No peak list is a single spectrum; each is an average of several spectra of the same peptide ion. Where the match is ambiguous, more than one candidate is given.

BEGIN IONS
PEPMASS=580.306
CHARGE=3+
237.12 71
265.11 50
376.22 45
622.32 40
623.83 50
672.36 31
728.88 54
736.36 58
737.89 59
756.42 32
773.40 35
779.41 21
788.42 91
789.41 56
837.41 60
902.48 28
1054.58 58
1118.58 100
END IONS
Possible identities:
- YTEVKPALTNM(ox)VSAAK (99%)
Mods: oxidation on M11; Calculated monoisotopic mass: 1737.8971 Da; Intensity explained: 100%
Identified fragments: y4 (376.22), y6 (622.32), y7 (736.36), y8 (837.41), y11 (1118.58), y12^2 (623.83), y14^2 (737.89), y15^2 (788.42), b2 (265.11), b7 (789.41), b8 (902.48), y7-64 (672.36), y8-64 (773.40), y11-64 (1054.58), y14-18^2 (728.88), y15-64^2 (756.42), y15-18^2 (779.41), a2 (237.12)

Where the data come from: organism=Zea mays. Tandem mass spectra were obtained by CID.